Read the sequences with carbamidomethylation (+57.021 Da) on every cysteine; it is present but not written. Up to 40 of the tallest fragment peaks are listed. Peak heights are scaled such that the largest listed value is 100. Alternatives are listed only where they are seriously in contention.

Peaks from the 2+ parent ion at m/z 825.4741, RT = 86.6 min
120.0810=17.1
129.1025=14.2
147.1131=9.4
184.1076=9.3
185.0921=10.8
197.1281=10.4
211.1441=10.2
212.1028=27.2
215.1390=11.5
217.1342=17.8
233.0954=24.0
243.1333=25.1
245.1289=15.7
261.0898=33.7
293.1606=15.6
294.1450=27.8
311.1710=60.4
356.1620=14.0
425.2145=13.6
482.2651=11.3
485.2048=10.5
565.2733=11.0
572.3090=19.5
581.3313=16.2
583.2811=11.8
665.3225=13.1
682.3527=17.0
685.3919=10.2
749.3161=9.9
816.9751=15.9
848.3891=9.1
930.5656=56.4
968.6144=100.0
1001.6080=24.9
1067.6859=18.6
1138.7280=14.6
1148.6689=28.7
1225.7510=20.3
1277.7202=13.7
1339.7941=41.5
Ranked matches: {"NPVNSAVPIAAEVLKK": "high, 90%"}
PTMs: none | Molecular formula: C74H128N20O22 | Theoretical neutral mass: 1648.9512 Da | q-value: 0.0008 | From protein: Malate dehydrogenase, mitochondrial (PSYICH_LOCUS1346, A0A9P0CJV0) | Species: Psylliodes chrysocephalus | Termini: one end was not made by the enzyme | Order not fixed by the main ion series: N1-P2, P8-K15
Fragment assignments: y1-18 129.1025 | y1 147.1131 | a2 184.1076 | int PV 197.1281 | int PI 211.1441 | b2 212.1028 | b3-18 293.1606 | b3-17 294.1450 | b3 311.1710 | b4 425.2145 | b6-18 565.2733 | int PIAAEV 581.3313 | b6 583.2811 | b7-17 665.3225 | b7 682.3527 | precursor-17^2+ 816.9751 | y9 968.6144 | y10 1067.6859 | y11 1138.7280 | y12 1225.7510 | y13 1339.7941

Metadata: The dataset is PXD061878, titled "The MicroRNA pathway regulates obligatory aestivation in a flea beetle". The origin of the sample is Psylliodes chrysocephalus. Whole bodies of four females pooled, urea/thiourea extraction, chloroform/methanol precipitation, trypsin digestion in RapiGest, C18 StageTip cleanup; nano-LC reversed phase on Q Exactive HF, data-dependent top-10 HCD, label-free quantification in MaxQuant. Recorded for this sample: material: whole body, adult females (pool of 4). Proteins were digested with trypsin. Fragmentation: HCD.